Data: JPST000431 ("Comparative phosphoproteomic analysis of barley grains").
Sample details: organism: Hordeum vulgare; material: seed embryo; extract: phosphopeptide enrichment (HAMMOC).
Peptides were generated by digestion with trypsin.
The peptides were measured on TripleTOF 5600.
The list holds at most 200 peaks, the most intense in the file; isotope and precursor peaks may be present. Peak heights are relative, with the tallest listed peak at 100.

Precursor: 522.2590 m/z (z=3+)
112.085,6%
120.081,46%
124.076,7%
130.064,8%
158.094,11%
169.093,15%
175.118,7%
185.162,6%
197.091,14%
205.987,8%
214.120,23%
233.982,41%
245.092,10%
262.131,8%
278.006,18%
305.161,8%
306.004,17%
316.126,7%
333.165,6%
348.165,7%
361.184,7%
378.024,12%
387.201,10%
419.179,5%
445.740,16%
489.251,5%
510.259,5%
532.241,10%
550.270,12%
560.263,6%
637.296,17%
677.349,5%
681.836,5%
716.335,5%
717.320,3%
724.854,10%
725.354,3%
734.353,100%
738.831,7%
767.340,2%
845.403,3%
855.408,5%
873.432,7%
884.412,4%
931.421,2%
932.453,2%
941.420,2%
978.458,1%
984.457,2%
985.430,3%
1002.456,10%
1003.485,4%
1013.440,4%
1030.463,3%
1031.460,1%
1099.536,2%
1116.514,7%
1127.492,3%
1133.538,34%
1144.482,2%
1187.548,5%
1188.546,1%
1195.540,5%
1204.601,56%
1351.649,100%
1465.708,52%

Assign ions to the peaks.
- y13, 1351.65
- y8, 734.35
- y12, 1204.60
- y14, 1465.71
- imm. F, 120.08
- y11, 1133.54
- b2, 214.12
- y7, 637.30
- y9++, 445.74
- b2-NH3, 197.09
- y6, 550.27
- y1-NH3, 158.09
- y10-NH3, 1002.46
- y2-NH3, 305.16
- y9-NH3, 873.43
- b3, 361.18
- y11-NH3, 1116.51
- y1, 175.12
- y10++, 510.26
- y8-H2O, 716.34
- y12-NH3, 1187.55
- y8-NH3, 717.32
- y12-NH3 iso1, 1188.55

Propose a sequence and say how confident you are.
VNFANERPSGGGGFR
Chance of being right: 0.99

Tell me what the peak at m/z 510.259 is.
Peak at m/z 510.259, assigned y10++: the last 10 residues (ERPSGGGGFR), charge 2+.

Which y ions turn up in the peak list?
y1, y6, y7, y8, y9, y10, y11, y12, y13 and y14.

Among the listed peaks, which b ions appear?
b2 and b3.